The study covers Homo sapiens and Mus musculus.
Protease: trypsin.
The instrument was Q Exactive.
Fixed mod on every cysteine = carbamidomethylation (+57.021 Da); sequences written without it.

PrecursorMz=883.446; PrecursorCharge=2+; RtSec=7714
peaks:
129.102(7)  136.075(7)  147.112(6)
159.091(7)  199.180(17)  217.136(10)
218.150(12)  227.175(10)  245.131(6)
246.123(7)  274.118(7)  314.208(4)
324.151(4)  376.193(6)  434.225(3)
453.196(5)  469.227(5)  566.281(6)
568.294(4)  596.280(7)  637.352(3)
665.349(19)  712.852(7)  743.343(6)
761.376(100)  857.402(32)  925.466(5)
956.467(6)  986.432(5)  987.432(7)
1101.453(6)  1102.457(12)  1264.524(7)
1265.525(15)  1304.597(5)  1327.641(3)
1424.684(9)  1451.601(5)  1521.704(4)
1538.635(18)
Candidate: MLPPEELVPYYTDAK
Match confidence: 90%
Formula: C82H124N16O25S
Matched intensity: 60%
Bonds covered: 8 of 14
Species: Homo sapiens
Labelled peaks:
y1-H2O	129.102
imm Y	136.075
y1	147.112
a2	217.136
y2	218.150
b2	245.131
y4	434.225
int PPEE	453.196
int PEEL	469.227
int PPEEL	566.281
int PEELV	568.294
int PPEELV	665.349
y12^2	712.852
y13^2	761.376
y7	857.402
y8	956.467
y11	1327.641
y12	1424.684